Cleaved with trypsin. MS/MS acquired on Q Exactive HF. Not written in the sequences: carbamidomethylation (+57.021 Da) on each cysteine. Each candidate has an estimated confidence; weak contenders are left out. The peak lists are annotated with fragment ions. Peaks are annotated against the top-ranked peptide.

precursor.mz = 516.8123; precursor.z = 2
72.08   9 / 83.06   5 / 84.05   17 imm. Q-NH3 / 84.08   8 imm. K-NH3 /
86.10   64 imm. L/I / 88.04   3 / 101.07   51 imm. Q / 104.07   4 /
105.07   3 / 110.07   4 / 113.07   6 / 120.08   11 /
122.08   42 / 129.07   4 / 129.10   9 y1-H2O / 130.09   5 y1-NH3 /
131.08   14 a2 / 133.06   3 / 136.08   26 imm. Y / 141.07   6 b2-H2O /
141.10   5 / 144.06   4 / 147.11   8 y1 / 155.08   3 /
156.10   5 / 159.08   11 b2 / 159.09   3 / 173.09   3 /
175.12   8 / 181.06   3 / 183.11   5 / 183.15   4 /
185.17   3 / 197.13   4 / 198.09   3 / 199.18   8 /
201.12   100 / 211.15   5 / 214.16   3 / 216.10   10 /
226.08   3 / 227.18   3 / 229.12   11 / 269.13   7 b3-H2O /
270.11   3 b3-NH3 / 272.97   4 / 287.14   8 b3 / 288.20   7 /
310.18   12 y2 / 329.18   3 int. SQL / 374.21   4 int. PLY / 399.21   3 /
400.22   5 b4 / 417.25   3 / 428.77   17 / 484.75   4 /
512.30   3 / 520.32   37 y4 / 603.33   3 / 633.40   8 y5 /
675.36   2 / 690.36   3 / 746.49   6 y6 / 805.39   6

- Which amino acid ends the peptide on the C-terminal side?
  Lysine (K).

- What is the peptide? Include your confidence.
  {"ASQLIPLYK": "near certain, 99%"}

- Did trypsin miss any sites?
  Count: 0.

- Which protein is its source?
  Cuticular protein, putative (IscW_ISCW006425, B7PLD0, Ixodes scapularis), residues 124 to 132.

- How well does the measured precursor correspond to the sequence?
  m/z calculated: 516.8080. Resulting error: +8.2 ppm.